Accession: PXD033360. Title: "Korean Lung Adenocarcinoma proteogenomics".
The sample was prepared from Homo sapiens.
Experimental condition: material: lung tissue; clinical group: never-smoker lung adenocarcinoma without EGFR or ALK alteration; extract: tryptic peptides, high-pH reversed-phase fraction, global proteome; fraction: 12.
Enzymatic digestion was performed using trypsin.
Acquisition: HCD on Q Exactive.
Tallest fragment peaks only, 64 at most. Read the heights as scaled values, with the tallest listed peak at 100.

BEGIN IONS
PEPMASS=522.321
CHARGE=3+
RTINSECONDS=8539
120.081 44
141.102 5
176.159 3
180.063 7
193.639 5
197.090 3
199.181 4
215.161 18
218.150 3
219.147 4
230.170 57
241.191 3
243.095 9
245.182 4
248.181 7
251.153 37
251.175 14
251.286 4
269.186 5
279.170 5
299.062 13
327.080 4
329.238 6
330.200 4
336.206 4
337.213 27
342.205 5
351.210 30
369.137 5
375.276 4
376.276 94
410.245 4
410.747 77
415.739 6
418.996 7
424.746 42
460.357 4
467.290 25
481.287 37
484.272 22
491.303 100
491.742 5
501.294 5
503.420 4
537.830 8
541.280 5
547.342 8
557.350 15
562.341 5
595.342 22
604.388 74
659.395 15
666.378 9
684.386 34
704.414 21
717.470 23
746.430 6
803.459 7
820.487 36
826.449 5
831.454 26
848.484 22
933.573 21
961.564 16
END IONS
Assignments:
376.28 → y1 +K[+229.1629]
491.30 → y2 +D
604.39 → y3 +L
717.47 → y4 +L
193.64 → b1(2+) +[+229.1629]-R
501.29 → b2 +D
251.15 → b2(2+)
351.21 → b4(2+) +LS
848.48 → b5 +F
424.75 → b5(2+)
961.56 → b6 +L
481.29 → b6(2+)
537.83 → b7(2+) +L
595.34 → b8(2+) +D
484.27 → b2-NH3
684.39 → b4-NH3
342.21 → b4-H2O(2+)
831.45 → b5-NH3
415.74 → b5-H2O(2+)
820.49 → a5
933.57 → a6
120.08 → Imm-F
230.17 → cleaved tag
Peptide candidates: {"[+229.1629]-RDLSFLLDK[+229.1629]": "99%"}
Elemental formula: C66[13C]8H123N15[15N]2O19
Matched intensity: 66%
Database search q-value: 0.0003
Protein match: Lysine-specific demethylase PHF2 (PHF2, O75151)
Protein positions: 702-710
Protein's organism: Homo sapiens
Measured neutral mass: 1563.941 Da
Order taken from the database: L3-S4